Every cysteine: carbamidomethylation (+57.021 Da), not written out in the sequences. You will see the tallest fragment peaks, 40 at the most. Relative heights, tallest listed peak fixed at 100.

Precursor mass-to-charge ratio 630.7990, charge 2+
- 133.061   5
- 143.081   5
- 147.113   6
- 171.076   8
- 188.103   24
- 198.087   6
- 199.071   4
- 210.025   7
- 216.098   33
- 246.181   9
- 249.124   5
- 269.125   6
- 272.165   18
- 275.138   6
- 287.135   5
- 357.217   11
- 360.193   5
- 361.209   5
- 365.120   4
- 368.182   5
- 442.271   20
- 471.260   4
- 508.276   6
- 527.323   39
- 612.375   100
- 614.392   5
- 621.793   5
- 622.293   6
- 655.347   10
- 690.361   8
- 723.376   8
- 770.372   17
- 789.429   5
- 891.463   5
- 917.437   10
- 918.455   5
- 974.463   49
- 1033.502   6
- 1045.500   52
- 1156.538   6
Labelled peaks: y9 at 1045.500, y8 at 974.463, b2 at 216.098, a2 at 188.103, y6 at 770.372, y7 at 917.437, y5 at 655.347, y2 at 246.181, p-H2O++ isotope at 622.293, y1 at 147.113, b3-H2O at 269.125, b2-H2O at 198.087, y4 at 508.276, p-H2O++ at 621.793, b3 at 287.135, y3 at 361.209, b2-NH3 at 199.071
Peptide: NTAGFDFFDVK - secure
Formula: C59H81N13O18
Explained intensity: 47%
Cleavages seen: 9 of 10
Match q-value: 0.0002
Organism: Dehalococcoides mccartyi
Neutral mass: 1259.583 Da
Residues the ladder does not order: N1-T2

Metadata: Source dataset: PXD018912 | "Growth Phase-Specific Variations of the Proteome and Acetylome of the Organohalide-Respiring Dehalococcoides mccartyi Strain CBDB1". Source species: Dehalococcoides mccartyi CBDB1. Conditions of this sample: strain: CBDB1; material: cells; medium: carbonate-buffered synthetic medium with acetate, hydrogen and 1,2,3-trichlorobenzene. For digestion, trypsin was used.